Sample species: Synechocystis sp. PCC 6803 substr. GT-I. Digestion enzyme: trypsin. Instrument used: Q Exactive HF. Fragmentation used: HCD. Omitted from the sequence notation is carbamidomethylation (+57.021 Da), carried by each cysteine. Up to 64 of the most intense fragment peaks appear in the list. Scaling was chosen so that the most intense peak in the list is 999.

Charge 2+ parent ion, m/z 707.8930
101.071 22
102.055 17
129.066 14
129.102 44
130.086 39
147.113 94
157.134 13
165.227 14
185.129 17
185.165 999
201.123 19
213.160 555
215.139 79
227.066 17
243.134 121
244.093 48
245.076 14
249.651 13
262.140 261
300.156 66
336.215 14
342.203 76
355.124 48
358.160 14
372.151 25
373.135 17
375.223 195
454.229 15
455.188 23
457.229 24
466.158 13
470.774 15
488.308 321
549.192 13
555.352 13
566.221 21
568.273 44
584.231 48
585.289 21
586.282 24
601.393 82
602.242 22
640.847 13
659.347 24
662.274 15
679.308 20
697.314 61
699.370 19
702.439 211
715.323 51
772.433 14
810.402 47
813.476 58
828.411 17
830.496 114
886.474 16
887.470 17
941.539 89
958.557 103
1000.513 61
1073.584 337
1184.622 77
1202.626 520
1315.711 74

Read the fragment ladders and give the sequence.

Precursor m/z = 707.8930, charge = 2+, neutral mass = 1413.771 Da.

y series, read from the C-terminus, beginning at water plus a proton (19.018):
y1 147.113: +128.095 = K
y2 262.140: +115.027 = D
y3 375.223: +113.083 = L/I
y4 488.308: +113.085 = L/I
y5 601.393: +113.085 = L/I
y6 702.439: +101.046 = T
y7 830.496: +128.057 = Q
y8 958.557: +128.061 = Q
y9 1073.584: +115.027 = D
y10 1202.626: +129.042 = E
y11 1315.711: +113.085 = L/I
Remaining mass between the last y ion and MH+: 99.07 = V

From a start of one proton (1.007), the b ions read from the N-terminal end:
b2 213.160: +212.153 = a gap, perhaps L/I + V
b3 342.203: +129.043 = E
b4 457.229: +115.026 = D
b5 585.289: +128.060 = Q

We match the spectrum to VLEDQQTILLDK, calculated mass 1413.772 Da. The masses do not tell L from I, so that choice is not read from the ladders.

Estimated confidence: 0.99
Peak annotations: immonium Q (101.071) | immonium E (102.055) | y1-H2O (129.102) | y1-NH3 (130.086) | y1 (147.113) | a2 (185.165) | b2 (213.160) | internal TI (215.139) | internal ED-H2O (227.066) | internal LE (243.134) | internal DQ (244.093) | internal ED (245.076) | y2 (262.140) | b3 (342.203) | internal EDQ-H2O (355.124) | internal LED (358.160) | internal DQQ (372.151) | internal EDQ (373.135) | y3 (375.223) | b4 (457.229) | y8-H2O 2+ (470.774) | y4 (488.308) | b5 (585.289) | y5 (601.393) | y6 (702.439) | y7-NH3 (813.476) | y7 (830.496) | y8-NH3 (941.539) | y8 (958.557) | y9 (1073.584) | y10-H2O (1184.622) | y10 (1202.626) | y11 (1315.711)